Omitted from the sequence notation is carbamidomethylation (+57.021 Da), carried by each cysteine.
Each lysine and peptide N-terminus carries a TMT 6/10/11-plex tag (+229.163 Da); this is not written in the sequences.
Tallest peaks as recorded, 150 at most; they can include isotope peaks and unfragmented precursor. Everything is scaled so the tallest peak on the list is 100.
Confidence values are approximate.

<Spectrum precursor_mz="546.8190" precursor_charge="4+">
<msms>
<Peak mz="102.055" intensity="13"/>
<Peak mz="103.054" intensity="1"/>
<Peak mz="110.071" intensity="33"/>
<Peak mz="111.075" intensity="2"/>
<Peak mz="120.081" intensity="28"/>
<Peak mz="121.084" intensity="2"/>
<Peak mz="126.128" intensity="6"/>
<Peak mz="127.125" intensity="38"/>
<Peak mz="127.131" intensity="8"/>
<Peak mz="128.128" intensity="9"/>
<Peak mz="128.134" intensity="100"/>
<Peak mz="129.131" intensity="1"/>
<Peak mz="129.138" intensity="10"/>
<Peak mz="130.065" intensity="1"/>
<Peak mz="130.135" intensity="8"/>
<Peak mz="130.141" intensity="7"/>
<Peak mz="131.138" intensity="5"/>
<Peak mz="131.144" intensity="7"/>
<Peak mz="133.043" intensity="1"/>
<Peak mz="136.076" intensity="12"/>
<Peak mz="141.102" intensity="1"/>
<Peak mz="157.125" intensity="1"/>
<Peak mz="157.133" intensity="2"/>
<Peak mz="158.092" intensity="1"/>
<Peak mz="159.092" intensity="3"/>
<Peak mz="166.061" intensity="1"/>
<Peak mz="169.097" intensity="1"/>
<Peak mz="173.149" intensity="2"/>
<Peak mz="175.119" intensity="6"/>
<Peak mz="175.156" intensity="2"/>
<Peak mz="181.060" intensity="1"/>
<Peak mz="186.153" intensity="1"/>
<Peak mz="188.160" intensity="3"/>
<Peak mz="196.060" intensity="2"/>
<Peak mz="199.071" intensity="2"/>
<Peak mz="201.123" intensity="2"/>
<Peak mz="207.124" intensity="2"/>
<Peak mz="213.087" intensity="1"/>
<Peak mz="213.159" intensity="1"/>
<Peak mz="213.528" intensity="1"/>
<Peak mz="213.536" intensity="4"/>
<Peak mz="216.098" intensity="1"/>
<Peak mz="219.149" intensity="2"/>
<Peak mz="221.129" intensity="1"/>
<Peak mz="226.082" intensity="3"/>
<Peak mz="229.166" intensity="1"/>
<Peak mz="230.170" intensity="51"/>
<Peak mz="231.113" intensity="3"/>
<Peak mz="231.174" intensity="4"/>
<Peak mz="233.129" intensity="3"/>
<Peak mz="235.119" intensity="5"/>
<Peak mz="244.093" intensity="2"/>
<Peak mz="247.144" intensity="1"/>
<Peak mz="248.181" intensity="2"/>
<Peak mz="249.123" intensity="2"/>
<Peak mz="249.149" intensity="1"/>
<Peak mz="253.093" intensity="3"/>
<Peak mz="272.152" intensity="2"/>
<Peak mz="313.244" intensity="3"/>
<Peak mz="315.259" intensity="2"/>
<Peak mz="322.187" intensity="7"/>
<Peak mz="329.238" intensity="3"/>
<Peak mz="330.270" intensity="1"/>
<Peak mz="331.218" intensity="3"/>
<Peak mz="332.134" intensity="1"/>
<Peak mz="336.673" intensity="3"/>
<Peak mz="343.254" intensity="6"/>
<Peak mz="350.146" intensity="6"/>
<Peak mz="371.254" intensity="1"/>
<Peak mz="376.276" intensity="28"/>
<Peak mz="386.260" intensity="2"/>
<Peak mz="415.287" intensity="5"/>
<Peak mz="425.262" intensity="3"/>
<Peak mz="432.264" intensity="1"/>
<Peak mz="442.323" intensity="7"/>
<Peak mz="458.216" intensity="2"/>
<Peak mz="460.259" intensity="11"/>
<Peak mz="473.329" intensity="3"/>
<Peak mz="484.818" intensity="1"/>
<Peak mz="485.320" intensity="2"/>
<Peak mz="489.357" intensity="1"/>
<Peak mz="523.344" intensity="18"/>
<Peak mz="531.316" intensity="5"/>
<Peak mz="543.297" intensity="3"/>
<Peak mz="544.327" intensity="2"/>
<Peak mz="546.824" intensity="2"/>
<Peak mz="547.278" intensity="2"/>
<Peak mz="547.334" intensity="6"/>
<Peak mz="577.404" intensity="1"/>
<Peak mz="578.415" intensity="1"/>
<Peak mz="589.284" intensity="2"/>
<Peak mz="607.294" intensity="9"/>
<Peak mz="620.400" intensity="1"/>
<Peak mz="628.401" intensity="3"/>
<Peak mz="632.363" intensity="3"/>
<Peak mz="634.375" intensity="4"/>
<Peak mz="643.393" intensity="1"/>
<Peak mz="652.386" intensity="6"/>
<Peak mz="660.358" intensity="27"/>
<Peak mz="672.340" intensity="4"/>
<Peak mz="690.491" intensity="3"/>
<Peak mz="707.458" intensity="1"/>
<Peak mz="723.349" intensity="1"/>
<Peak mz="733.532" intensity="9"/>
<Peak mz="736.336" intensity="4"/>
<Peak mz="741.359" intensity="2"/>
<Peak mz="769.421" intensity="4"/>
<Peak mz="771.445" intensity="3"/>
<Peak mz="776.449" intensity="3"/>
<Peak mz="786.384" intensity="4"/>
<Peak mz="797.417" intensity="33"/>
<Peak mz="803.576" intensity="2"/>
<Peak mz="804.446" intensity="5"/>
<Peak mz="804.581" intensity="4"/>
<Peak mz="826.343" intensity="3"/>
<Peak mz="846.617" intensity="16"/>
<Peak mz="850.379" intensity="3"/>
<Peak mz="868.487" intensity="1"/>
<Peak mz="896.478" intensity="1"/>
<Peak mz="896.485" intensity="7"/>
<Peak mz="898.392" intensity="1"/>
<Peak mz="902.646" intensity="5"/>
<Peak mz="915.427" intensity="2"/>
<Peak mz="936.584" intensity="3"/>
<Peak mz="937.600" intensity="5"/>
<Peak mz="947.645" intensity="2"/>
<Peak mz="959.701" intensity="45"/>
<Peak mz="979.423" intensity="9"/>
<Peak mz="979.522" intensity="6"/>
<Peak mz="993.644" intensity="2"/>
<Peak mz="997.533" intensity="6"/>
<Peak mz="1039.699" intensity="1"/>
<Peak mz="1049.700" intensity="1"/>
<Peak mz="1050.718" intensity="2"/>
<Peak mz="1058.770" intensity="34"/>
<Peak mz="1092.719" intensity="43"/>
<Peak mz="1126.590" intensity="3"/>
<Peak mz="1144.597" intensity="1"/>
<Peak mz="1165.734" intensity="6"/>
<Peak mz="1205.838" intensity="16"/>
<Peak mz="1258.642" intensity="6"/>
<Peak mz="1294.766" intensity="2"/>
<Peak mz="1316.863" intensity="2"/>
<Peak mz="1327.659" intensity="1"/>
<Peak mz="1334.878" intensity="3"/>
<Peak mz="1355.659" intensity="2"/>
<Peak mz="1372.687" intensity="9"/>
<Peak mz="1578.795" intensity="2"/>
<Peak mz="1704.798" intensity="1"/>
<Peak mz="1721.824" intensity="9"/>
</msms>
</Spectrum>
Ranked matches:
- TEM(+15.99)ENEFVLIKK 99%
Formula: C90[13C]12H169N18[15N]3O28S
Theoretical neutral mass: 2183.2480 Da
Mass error: -0.5 ppm
Matched intensity: 53%
Bond coverage: 11 of 11
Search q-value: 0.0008
Precursor neutral mass: 2183.247 Da
Order not fixed by the main ion series: none
Matched peaks: 376.276 y1, 733.532 y2, 846.617 y3, 959.701 y4, 1058.770 y5, 1205.838 y6, 1334.878 y7, 331.218 b1, 460.259 b2, 607.294 b3, 736.336 b4, 850.379 b5, 979.423 b6, 1316.863 y7-H2O, 543.297 b3-CH4SO, 589.284 b3-H2O, 672.340 b4-CH4SO, 786.384 b5-CH4SO, 915.427 b6-CH4SO, 896.485 b11-NH3(2+), 432.264 a2, 102.055 Imm-E, 120.081 Imm-F, 230.170 whole tag, 126.128 reporter, 127.125 reporter, 127.131 reporter, 128.128 reporter, 128.134 reporter, 129.131 reporter, 129.138 reporter, 130.135 reporter, 130.141 reporter, 131.138 reporter, 131.144 reporter, 121.084 Imm-F isotope, 231.174 whole tag isotope

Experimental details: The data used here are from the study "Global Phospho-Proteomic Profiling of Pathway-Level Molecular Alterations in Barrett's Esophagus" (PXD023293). The sample was obtained from Homo sapiens. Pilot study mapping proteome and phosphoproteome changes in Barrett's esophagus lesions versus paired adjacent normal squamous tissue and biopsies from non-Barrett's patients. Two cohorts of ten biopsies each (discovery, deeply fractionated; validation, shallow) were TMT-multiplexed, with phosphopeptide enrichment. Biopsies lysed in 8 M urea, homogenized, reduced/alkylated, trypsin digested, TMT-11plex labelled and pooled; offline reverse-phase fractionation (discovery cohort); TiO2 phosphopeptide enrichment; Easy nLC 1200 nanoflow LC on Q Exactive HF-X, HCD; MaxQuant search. The sample: material: esophageal biopsy; multiplexed: Barrett's esophagus, paired adjacent normal and non-Barrett's control biopsies. Proteins were digested with trypsin. The experiment used Q Exactive HF-X as its mass spectrometer. Where isotope peaks gave a fragment's charge, it was converted to its singly charged m/z.